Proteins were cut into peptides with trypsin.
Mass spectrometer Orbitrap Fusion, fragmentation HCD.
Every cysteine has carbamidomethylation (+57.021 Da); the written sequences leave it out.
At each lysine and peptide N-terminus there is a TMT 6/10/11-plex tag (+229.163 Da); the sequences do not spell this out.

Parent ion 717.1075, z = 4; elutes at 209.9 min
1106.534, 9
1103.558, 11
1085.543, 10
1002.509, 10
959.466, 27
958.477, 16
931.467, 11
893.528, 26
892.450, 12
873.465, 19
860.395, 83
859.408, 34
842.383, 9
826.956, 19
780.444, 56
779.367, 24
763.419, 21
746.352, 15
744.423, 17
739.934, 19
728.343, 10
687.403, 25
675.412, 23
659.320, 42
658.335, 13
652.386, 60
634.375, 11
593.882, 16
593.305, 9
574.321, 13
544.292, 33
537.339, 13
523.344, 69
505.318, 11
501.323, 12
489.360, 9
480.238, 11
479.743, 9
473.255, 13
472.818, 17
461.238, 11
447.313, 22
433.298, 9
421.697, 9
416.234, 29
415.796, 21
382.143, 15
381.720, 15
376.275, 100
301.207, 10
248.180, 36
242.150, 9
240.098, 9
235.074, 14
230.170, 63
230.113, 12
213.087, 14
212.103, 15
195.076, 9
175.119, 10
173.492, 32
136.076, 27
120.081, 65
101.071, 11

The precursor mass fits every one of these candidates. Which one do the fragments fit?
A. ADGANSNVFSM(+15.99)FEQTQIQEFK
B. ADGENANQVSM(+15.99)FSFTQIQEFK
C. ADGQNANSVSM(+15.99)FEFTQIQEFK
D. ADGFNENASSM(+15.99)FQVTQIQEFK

A, that is, ADGANSNVFSM(+15.99)FEQTQIQEFK. b and y ions matched to peaks: 12 for A, 8 for B, 8 for C and 8 for D.

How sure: very high, 99%
Ion assignments:
376.28	y1
523.34	y2
652.39	y3
780.44	y4
893.53	y5
301.21	b1
416.23	b2
473.26	b3
544.29	b4
658.34	b5
859.41	b7
958.48	b8
634.38	y3-H2O
763.42	y4-NH3
381.72	y4-H2O(2+)
728.34	b6-NH3
842.38	b7-NH3
212.10	int QT-H2O
230.11	int QT
235.07	int SM(+15.99)
242.15	int QI
382.14	int FSM(+15.99)
101.07	Imm-Q
120.08	Imm-F
230.17	tag ion